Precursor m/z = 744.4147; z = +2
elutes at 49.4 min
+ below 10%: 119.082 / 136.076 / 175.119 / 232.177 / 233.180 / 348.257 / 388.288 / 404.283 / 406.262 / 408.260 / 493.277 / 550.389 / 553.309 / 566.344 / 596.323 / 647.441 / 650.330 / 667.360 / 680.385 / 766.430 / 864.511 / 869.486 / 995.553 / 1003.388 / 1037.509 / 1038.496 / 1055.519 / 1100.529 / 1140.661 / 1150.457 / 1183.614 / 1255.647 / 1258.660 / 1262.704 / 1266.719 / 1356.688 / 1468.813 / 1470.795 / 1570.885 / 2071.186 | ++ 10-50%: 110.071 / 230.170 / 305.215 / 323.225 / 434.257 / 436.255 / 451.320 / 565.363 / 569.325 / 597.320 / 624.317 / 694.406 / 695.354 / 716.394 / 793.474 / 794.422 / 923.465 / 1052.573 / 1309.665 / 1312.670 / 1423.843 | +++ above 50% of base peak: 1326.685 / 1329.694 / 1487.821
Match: [+304.2071]-MGMAVENK[+304.2071], probability 0.99
PTMs: a TMTpro tag on the N-terminus and a TMTpro tag on K8; Calculated mass: 1486.8133 Da; Precursor error: +1.0 ppm; Cleavages seen: 7 of 7; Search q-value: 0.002; Protein: Eukaryotic translation initiation factor 3 subunit M (Eif3m, A6HNV6); Position in protein: 283-290; Species: Rattus norvegicus; Peptide ends: one end was not made by the enzyme; Order not shown by the fragments: none
Fragment assignments: 451.32 [y1], 565.36 [y2], 694.41 [y3], 793.47 [y4], 864.51 [y5], 995.55 [y6], 1052.57 [y7], 436.26 [b1], 493.28 [b2], 624.32 [b3], 695.35 [b4], 794.42 [b5], 923.47 [b6], 1037.51 [b7], 408.26 [a1], 596.32 [a3], 667.36 [a4], 766.43 [a5], 1487.82 [precursor], 305.22 [tag ion]

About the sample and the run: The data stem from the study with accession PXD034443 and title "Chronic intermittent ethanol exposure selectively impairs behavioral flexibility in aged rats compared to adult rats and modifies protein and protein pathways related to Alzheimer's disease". Sample origin: Rattus norvegicus. Sample details: material: hippocampus; time: aged (70 weeks old at start); tmt mix: ethanol gavage and water gavage rats; fraction: 7. Digestion of the proteins employed trypsin. Run on Q Exactive HF.